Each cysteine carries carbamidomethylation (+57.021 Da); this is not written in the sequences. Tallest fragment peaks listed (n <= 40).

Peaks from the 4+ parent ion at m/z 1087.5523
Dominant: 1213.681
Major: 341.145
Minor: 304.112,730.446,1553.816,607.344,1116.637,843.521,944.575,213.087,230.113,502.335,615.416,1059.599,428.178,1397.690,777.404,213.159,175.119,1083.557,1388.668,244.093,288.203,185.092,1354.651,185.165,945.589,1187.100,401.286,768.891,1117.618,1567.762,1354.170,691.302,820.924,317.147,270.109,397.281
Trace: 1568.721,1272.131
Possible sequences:
#1 VLLALFCHEPCRPLHQLATDSTFSPDQPGDTLDLTLIR | 90%
Modifications: only the fixed ones; Calculated monoisotopic mass: 4346.1828 Da; Intensity explained: 89%; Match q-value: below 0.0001; Protein match: Transcription intermediary factor 1-beta (TRIM28, E1BJG5); Residues: 710-747; Organism: Bos taurus; Order not fixed by the main ion series: V1-L2, L3-A4, L5-E9, P10-F23, P25-Q27
Peaks accounted for: y1 at 175.12, internal-SP at 185.09, a2 at 185.17, internal-PD at 213.09, b2 at 213.16, internal-DQ at 244.09, internal-PGD at 270.11, y2 at 288.20, internal-TDS at 304.11, internal-PDQ at 341.15, b4 at 397.28, y3 at 401.29, internal-SPDQ at 428.18, y4 at 502.34, y11++ at 607.34, y5 at 615.42, y6 at 730.45, y14-NH3++ at 768.89, y14++ at 777.40, y15++ at 820.92, y7 at 843.52, y8 at 944.58, y9 at 1059.60, b9 at 1083.56, y10 at 1116.64, y11 at 1213.68, b22-NH3++ at 1272.13, b23++ at 1354.17, b24-H2O++ at 1388.67, b24++ at 1397.69, y14 at 1553.82, b27++ at 1567.76

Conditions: The biological source of the sample is Bos taurus. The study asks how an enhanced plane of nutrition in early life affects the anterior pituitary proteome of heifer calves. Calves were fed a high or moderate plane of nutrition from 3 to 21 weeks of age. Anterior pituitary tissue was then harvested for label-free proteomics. Sample details: material: anterior pituitary; time: 21 weeks of age. Peptides were produced with trypsin as the protease. How were the spectra acquired? On Q Exactive HF, using HCD.